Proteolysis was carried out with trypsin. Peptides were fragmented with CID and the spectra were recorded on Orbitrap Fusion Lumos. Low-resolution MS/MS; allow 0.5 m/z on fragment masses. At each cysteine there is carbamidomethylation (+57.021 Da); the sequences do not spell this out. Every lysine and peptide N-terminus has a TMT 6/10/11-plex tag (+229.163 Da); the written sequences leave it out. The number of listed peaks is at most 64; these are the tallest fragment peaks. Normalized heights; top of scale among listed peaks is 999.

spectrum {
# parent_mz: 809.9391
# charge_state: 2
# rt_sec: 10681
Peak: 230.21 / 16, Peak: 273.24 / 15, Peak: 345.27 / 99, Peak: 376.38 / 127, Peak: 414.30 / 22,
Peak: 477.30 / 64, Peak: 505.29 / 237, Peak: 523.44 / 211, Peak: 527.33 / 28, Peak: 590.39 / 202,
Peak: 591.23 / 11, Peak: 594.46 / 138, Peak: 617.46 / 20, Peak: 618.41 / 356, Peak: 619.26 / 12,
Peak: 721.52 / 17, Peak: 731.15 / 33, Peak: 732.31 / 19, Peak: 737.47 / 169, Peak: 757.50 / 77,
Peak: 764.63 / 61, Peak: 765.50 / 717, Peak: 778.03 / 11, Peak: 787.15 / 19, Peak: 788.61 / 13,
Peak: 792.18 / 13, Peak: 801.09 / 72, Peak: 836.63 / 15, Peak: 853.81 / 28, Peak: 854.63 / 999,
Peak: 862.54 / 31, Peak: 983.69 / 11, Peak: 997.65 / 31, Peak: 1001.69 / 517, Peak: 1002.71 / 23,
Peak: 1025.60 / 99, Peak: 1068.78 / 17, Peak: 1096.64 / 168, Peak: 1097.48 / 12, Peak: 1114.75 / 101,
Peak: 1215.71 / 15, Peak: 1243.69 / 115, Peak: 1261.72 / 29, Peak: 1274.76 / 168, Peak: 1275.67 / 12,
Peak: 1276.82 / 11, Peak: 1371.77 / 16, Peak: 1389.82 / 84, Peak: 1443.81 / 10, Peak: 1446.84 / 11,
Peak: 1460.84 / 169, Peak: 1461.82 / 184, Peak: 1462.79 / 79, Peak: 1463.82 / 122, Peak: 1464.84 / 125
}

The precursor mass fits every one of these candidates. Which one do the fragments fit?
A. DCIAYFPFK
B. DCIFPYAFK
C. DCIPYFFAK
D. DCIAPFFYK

The answer is B, DCIFPYAFK.

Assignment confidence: very high, 99%
Marked peaks: b1 = 345.27, y1 = 376.38, a2 = 477.30, b2 = 505.29, y2 = 523.44, a3 = 590.39, y3 = 594.46, b3 = 618.41, b3 isotope = 619.26, a4 = 737.47, y4 = 757.50, b4 = 765.50, parent-H2O++ = 801.09, y5 = 854.63, b5 = 862.54, a6 = 997.65, y6 = 1001.69, y6 isotope = 1002.71, b6 = 1025.60, b7 = 1096.64, b7 isotope = 1097.48, y7 = 1114.75, b8 = 1243.69, y8 = 1274.76, y8 isotope = 1275.67